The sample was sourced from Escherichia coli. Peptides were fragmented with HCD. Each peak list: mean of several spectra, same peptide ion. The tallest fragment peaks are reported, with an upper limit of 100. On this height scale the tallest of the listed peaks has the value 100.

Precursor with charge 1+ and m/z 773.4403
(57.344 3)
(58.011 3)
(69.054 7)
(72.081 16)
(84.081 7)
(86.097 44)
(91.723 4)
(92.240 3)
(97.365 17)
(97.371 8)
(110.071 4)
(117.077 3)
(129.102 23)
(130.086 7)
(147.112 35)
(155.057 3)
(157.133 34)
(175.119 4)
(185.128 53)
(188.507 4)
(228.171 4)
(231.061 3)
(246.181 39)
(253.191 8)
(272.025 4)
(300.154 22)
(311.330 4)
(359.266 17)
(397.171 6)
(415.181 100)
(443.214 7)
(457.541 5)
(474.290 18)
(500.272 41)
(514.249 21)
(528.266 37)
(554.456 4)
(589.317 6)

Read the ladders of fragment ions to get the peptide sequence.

The neutral mass calculated from the precursor m/z 773.4403 and charge 1+ is 772.433 Da.

y ions: C-terminus first, starting mass water plus a proton (19.018):
y1 147.112: +128.094 = K
y2 246.181: +99.069 = V
y3 359.266: +113.085 = L/I
y4 474.290: +115.024 = D
y5 589.317: +115.027 = D
What is left from the last y ion to MH+: 184.12 = perhaps A + L/I (order unknown)

b ladder from the N-terminus, baseline proton = 1.007:
b2 185.128: +184.121 = perhaps A + L/I (order unknown)
b3 300.154: +115.026 = D
b4 415.181: +115.027 = D
b5 528.266: +113.085 = L/I
Last b ion to MH+ minus water: 227.16 = perhaps K + V (order unknown)

Reading, N- to C-terminus: [184.121 Da]DDLVK (unresolved stretches are given as masses). L is written for L/I.

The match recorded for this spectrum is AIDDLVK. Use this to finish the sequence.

184.121 Da is AI, whose residues add up to 184.121.
Calculated mass 772.433 Da; observed 772.433 Da.

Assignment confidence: almost certain, 99%
Peak identities: {"imm(V)": 72.081, "imm(K-17)": 84.081, "imm(L/I)": 86.097, "y1-18": 129.102, "y1": 147.112, "a2": 157.133, "b2": 185.128, "y2-18": 228.171, "internal DD": 231.061, "y2": 246.181, "b3": 300.154, "y3": 359.266, "b4-18": 397.171, "b4": 415.181, "internal DDLV": 443.214, "y4": 474.290, "a5": 500.272, "b5": 528.266, "y5": 589.317}